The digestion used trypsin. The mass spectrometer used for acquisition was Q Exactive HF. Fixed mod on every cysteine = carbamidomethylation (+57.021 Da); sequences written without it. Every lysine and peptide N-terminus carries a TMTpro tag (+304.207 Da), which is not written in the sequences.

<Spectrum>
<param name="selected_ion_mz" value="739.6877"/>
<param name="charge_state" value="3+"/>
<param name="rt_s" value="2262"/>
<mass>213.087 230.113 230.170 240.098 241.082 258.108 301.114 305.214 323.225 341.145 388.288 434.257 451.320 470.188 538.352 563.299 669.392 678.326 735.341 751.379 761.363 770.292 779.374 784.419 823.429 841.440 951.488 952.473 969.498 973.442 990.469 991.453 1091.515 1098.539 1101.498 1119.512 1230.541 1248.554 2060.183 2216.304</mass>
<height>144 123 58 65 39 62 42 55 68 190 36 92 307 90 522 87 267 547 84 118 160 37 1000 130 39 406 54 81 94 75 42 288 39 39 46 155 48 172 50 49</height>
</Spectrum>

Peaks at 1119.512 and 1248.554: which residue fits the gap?
Difference 129.042, in line with glutamate (E) (residue mass 129.043).

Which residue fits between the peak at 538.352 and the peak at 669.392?
The two peaks differ by 131.040; this matches methionine (M), residue mass 131.040.

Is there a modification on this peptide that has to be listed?
None to report.

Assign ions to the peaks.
{"779.374": "b4", "678.326": "b3", "538.352": "y2", "841.440": "y5", "451.320": "y1", "991.453": "b6", "669.392": "y3", "341.145": "internal PDQ", "1248.554": "b8", "761.363": "b4-H2O", "1119.512": "b7", "213.087": "internal PD", "784.419": "y4", "230.113": "internal QE-CO", "751.379": "a4", "969.498": "y6", "434.257": "b1", "470.188": "internal PDQE", "563.299": "b2", "952.473": "y6-NH3", "973.442": "b6-H2O", "240.098": "internal QE-H2O", "258.108": "internal QE", "305.214": "cleaved tag", "951.488": "y6-H2O", "1230.541": "b8-H2O", "1101.498": "b7-H2O", "301.114": "internal QGD", "823.429": "y5-H2O", "1091.515": "a7", "1098.539": "y7"}

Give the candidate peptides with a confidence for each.
#1 EEDTPDQEQGDMSK - 99%

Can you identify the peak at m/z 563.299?
m/z 563.299: b2, the first 2 residues (EE), charge 1+.

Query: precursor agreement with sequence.
That is an error of +0.6 ppm, since the calculated m/z is 739.6873.